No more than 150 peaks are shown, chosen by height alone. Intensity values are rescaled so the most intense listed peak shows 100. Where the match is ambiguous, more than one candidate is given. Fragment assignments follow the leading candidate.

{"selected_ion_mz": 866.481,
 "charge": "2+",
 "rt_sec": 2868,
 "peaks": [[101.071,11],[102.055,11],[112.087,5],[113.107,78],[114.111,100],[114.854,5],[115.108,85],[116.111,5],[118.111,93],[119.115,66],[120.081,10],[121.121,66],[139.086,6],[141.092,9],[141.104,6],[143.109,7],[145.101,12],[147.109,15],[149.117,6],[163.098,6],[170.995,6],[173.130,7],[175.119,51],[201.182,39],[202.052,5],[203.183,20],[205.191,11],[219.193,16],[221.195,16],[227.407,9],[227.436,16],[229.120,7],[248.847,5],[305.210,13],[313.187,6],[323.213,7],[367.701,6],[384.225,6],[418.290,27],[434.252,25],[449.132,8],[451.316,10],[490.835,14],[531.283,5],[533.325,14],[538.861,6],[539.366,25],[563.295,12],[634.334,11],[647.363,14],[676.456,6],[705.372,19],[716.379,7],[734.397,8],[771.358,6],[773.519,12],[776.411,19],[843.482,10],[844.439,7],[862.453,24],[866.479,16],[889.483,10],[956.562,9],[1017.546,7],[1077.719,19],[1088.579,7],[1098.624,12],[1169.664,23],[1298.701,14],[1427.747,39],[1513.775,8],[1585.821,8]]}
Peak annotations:
- y1 +R, 175.119
- y4 +QLD, 531.283
- y7 +QAL, 843.482
- y8 +L, 956.562
- y10 +AA, 1098.624
- y11 +A, 1169.664
- y12 +E, 1298.701
- b1 +(itraq8)-E, 434.252
- b2 +E, 563.295
- b3 +A, 634.334
- b4 +A, 705.372
- b5 +A, 776.411
- b6 +L, 889.483
- b7 +Q, 1017.546
- b8 +A, 1088.579
- precursor 2+, 866.479
- internal-ALQ, 313.187
- internal-AALQ, 384.225
- Imm-Q, 101.071
- Imm-E, 102.055
- Imm-R-NH3, 112.087
- intact tag, 305.210
- tag reporter, 113.107
- tag reporter, 114.111
- tag reporter, 115.108
- tag reporter, 116.111
- tag reporter, 118.111
- tag reporter, 119.115
- tag reporter, 121.121
First choice: (itraq8)-EEAAALQALQLDR (99%)
Modified residues: an iTRAQ 8-plex tag on the N-terminus
Calculated monoisotopic mass: 1730.9470 Da
Matched intensity: 61%
Bond coverage: 10 of 12
From protein: Spliceosome associated factor 3, U4/U6 recycling protein (SART3, A0A452FI92)
Location: 773-785
Protein's organism: Capra hircus
Precursor neutral mass: 1730.947 Da
Stretches of unproven order: Q10-D12

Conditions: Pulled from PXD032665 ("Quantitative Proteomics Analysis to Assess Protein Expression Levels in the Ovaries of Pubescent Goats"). The sample was taken from Capra hircus. The peptides result from digestion with trypsin. Spectrometer: Q Exactive HF.